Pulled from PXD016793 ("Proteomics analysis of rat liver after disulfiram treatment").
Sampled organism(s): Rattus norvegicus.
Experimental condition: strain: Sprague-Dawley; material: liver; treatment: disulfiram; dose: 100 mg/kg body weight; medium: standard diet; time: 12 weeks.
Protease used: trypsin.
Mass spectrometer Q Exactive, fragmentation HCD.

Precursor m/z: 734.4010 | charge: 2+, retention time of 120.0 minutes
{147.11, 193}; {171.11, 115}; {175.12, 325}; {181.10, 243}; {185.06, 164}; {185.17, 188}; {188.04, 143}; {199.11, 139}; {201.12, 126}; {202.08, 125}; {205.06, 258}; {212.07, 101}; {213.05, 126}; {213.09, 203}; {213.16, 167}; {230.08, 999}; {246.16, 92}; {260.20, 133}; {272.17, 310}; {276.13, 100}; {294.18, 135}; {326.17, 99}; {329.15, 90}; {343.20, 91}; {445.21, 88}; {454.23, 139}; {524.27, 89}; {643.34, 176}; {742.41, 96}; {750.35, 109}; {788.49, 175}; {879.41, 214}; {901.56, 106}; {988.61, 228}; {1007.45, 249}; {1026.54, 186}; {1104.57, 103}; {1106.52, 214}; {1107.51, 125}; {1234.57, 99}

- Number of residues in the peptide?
  The peptide has 13 residues.

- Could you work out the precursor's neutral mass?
  1466.787 Da, i.e. (m/z − 1.00728) × 2.

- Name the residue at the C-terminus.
  K = lysine.

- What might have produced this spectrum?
  GM[+15.9949]FQSLSSLQILK
Chance of being right: 99%
Also possible: none in contention

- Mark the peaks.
  147.11 → y1
260.20 → y2
788.49 → y7
901.56 → y8
988.61 → y9
205.06 → b2

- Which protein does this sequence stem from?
  Carboxypeptidase N subunit 2 (Cpn2, A6JRV3), residues 210 to 222.

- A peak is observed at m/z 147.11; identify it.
  The signal at m/z 147.11 is annotated y1: the last residue (K), charge 1+.

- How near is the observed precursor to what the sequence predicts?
  The mass error is +4.9 ppm, as the calculated m/z is 734.3974.